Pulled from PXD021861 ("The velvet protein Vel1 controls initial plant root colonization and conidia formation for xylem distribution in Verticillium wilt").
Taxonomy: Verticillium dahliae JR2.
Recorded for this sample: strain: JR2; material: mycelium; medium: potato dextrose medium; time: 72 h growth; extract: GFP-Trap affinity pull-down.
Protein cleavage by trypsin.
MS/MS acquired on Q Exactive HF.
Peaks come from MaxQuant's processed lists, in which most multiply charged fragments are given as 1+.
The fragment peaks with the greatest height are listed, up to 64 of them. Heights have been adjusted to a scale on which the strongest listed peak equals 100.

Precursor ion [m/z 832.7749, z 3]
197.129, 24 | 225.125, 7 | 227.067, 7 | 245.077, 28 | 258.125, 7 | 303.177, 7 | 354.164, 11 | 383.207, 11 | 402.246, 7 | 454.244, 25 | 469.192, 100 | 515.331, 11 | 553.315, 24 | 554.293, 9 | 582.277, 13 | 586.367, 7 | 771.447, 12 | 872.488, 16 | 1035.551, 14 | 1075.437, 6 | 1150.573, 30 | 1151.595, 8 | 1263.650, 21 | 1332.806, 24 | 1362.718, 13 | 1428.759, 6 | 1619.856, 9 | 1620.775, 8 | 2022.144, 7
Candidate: [Gln->pyro-Glu]-QLEDLVPVWAVLDYTNAALVQR [high, 99%]
Modifications: cyclisation to pyroglutamate on the N-terminus | Theoretical neutral mass: 2495.3060 Da | Precursor error: -1.3 ppm | Bond coverage: 15 of 21 | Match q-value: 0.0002 | Protein: ACT domain-containing protein (BJF96_g7931, A0A2J8CV05) | Residues: 143-164 | Measured neutral mass: 2495.303 Da | Stretches of unproven order: Q1-L2, V6-V8, W9-A10, N16-A17, Q21-R22
Fragment ions:
197.129, 24 = a2 | 225.125, 7 = b2 | 227.067, 7 = int(ED-H2O) | 245.077, 28 = int(ED) | 258.125, 7 = int(WA) | 303.177, 7 = y2 | 354.164, 11 = b3 | 383.207, 11 = int(PVW) | 402.246, 7 = y3 | 454.244, 25 = int(PVWA) | 469.192, 100 = b4 | 515.331, 11 = y4 | 553.315, 24 = int(PVWAV) | 554.293, 9 = unassigned | 582.277, 13 = b5 | 586.367, 7 = y5 | 771.447, 12 = y7 | 872.488, 16 = y8 | 1035.551, 14 = y9 | 1075.437, 6 = unassigned | 1150.573, 30 = y10 | 1151.595, 8 = unassigned | 1263.650, 21 = y11 | 1332.806, 24 = unassigned | 1362.718, 13 = y12 | 1428.759, 6 = unassigned | 1619.856, 9 = y14 | 1620.775, 8 = unassigned | 2022.144, 7 = unassigned